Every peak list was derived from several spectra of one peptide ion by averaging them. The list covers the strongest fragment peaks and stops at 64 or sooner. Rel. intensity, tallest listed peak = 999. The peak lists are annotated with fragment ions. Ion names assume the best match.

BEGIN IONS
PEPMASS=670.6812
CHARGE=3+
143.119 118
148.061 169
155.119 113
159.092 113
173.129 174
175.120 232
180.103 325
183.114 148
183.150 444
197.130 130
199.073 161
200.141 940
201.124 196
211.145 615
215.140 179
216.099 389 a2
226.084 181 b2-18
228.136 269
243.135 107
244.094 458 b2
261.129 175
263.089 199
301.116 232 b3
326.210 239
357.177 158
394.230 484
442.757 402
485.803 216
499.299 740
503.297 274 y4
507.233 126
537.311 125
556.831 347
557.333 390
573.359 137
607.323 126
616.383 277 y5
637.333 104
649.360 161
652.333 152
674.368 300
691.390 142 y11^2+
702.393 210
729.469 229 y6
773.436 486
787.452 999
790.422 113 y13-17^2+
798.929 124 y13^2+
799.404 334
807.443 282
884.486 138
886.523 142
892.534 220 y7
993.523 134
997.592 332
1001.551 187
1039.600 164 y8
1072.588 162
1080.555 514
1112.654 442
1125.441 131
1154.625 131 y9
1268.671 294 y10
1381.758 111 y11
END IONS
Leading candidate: NEGLNTLNDFYLLAERK [0.99]
Molecular formula: C89H140N24O29
Matched intensity: 20%
Protein match: Lipopolysaccharide core heptose(II) kinase WaaY (waaY, P27240)
Stretches of unproven order: N1-E2, N5-T6, A14-K17

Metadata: Derived from Escherichia coli. Fragmentation was done with HCD.